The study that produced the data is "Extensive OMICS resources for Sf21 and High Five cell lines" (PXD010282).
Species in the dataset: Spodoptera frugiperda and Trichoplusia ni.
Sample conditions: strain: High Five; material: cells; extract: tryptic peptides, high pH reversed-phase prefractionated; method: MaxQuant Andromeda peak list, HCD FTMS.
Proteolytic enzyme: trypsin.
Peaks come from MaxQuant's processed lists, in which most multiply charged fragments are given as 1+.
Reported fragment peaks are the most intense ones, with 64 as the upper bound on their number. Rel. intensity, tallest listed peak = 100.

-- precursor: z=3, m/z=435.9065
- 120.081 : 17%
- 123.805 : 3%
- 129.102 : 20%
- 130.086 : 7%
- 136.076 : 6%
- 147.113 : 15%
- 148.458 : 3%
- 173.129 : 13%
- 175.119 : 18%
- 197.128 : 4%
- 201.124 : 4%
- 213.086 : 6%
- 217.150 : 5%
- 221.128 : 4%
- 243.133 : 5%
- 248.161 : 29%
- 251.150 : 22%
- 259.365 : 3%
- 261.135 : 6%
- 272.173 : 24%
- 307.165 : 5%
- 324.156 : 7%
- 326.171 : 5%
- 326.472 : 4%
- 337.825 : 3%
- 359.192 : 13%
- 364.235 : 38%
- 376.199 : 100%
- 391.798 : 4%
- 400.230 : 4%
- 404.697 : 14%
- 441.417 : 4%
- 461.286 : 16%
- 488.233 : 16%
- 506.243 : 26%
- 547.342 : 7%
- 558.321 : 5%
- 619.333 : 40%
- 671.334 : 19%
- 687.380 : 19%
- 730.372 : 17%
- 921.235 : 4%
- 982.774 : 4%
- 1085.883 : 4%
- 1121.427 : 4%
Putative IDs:
* LHLPPELEETK - near certain
Chemical formula: C59H96N14O19
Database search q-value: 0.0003
Source protein: Elongator complex protein 4 (LOC113508263, A0A7E5X1H9)
Protein positions: 334-344
Organism: Trichoplusia ni
Stretches of unproven order: L1-H2, P5-E6
Annotation:
y1-18: 129.102
y1-17: 130.086
y1: 147.113
EL internal: 243.133
y2: 248.161
b2: 251.150
PPE internal: 324.156
y3-18: 359.192
b3: 364.235
b4: 461.286
y4-18: 488.233
y4: 506.243
y5: 619.333
b6: 687.380
y6-18: 730.372